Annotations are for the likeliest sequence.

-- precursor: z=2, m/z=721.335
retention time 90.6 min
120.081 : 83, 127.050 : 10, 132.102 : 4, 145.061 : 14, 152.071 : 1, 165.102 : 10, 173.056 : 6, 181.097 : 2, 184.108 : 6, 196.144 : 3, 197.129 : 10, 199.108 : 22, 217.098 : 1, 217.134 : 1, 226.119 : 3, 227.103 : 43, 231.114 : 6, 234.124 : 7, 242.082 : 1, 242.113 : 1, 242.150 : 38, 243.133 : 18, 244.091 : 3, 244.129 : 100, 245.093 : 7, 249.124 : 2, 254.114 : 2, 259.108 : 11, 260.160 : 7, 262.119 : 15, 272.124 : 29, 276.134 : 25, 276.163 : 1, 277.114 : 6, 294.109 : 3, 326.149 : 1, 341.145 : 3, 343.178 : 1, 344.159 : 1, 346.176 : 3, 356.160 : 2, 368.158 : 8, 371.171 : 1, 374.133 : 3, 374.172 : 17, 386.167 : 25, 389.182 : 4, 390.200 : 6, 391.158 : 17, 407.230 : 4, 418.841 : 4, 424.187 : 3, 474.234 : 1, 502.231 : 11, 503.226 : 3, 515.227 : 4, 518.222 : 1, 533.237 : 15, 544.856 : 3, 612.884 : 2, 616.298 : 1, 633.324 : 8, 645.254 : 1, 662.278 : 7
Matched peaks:
132.102 y1
260.160 y2
407.230 y3
633.324 y5
173.056 b1
272.124 b2
386.167 b3
533.237 b4
662.278 b5
242.150 y2-H2O
243.133 y2-NH3
390.200 y3-NH3
616.298 y5-NH3
254.114 b2-H2O
368.158 b3-H2O
515.227 b4-H2O
645.254 b5-NH3
145.061 a1
244.129 a2
199.108 internal-PE-CO
227.103 internal-PE
234.124 internal-NF-CO
262.119 internal-NF
276.134 internal-FQ
356.160 internal-EFP-H2O
374.172 internal-EFP
391.158 internal-NFE
424.187 internal-FEF
502.231 internal-PEFQ
120.081 F immonium
Top candidate: (+57.02)-DVNFEFPEFQL
Match probability: 0.80
Next best: D(+57.02)VNFEFPEFQL (0.10)
Too few site-determining ions to place the modification firmly.
Protein's organism: Homo sapiens | Measured neutral mass: 1440.655 Da

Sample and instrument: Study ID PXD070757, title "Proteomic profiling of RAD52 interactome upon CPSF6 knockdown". Sample: Homo sapiens. The sample: strain: HEK293T; material: cells; treatment: RAD52-FLAG bait; extract: anti-FLAG immunoprecipitation. Digestion enzyme: trypsin. The instrument was Q Exactive, and the fragmentation method was HCD.